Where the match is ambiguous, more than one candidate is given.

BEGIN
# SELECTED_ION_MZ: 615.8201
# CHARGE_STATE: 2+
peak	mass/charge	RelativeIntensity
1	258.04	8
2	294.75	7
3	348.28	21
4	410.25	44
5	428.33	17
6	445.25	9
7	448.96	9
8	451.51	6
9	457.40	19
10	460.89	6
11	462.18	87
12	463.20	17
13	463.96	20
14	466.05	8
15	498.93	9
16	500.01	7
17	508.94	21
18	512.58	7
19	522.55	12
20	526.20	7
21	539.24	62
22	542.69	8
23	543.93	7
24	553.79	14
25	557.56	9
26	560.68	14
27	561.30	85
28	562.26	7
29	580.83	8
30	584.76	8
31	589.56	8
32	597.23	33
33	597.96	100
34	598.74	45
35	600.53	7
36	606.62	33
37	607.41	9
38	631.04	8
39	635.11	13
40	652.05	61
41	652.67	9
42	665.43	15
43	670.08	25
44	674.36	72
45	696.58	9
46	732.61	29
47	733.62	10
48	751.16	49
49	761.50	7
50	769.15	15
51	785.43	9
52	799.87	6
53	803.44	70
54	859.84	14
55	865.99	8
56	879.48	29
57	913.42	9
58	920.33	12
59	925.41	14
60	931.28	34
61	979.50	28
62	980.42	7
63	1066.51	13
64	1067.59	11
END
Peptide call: EGLQEIVNNSK
Probability correct: 0.99
PTMs: none
Formula: C51H87N15O20
Calculated mass: 1229.6252 Da
Matched intensity: 45%
Backbone bonds with an ion: 6 of 10
Order not fixed by the main ion series: E1-L3, N9-K11
Ions assigned:
y3	348.28
y4	462.18
y5	561.30
y6	674.36
y7	803.44
y8	931.28
b4	428.33
y4-NH3	445.25
y7-H2O	785.43
y8-H2O	913.42
b4-H2O	410.25
b5-H2O	539.24
b9-H2O	979.50
b10-H2O	1066.51
p-H2O++	606.62
y4 M+1	463.20
y5 M+1	562.26
b10-H2O M+1	1067.59

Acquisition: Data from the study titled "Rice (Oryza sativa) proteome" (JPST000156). The analysed material came from Oryza sativa. The sample: material: undifferentiated cultured cells; extract: tryptic digest; fraction: SCX fraction 2. Cleaved with trypsin. Instrument = LTQ Orbitrap. Fragment tolerance: 0.5 m/z.